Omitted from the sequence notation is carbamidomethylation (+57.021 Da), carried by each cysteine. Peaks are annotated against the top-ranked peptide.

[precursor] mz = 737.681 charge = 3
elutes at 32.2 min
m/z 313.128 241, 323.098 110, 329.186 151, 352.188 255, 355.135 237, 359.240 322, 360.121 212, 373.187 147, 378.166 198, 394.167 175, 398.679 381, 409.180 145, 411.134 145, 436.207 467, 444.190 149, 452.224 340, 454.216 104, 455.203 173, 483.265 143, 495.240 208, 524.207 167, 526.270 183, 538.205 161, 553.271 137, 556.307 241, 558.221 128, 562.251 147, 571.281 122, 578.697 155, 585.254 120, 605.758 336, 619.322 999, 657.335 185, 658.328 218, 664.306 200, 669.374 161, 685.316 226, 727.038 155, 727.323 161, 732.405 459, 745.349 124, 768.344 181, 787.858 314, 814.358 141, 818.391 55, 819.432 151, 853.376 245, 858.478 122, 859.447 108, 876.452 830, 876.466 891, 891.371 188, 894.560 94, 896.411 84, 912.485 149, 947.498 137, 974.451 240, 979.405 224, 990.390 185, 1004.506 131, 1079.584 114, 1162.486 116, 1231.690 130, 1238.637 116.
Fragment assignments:
y3: 359.240
b8-H2O: 553.271
b8: 571.281
y5: 619.322
b9: 658.328
b10-H2O: 727.323
y6: 732.405
b10: 745.349
b11-H2O: 814.358
y7: 819.432
y8-NH3: 859.447
y8: 876.466
y9: 947.498
y10: 1004.506
Best hit: TGAGAGGVSSSGSGSSGAGSIMELAR - 90%
Mods: none | Formula: C86H147N29O37S | Calculated mass: 2210.0233 Da | Intensity explained: 29% | Backbone bonds with an ion: 10 of 25 | Source protein: GTPase Der (CHLRE_03g172250v5, A0A2K3DX45) | Observed mass: 2210.021 Da | Residues whose order the peaks leave open: T1-V8, S11-S16, M22-E23, L24-R26

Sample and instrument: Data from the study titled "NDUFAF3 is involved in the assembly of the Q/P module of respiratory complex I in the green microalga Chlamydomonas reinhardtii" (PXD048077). Sample species: Chlamydomonas reinhardtii. The sample: material: purified mitochondria; extract: immunoprecipitation eluate. Protein digestion was performed with trypsin. Note that the instrument was Q Exactive.